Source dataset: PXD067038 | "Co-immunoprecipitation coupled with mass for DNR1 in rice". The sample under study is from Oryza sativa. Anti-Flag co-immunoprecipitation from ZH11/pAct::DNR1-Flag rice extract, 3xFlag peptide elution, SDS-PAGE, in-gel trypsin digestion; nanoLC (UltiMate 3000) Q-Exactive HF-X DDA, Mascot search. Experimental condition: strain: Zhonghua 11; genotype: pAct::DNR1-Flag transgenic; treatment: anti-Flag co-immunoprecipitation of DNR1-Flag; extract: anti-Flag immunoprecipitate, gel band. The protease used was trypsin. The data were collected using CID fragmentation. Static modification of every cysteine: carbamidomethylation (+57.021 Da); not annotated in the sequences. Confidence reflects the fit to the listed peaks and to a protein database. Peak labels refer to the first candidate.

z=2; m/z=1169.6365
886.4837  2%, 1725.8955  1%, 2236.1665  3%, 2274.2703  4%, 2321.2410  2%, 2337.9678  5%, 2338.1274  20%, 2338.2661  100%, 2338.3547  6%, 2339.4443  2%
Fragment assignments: y7 (886.4837), prec (2338.2661)
Matches:
1. LVSVVNPGNPSGAFIPKPM[Oxidation]LER (0.60)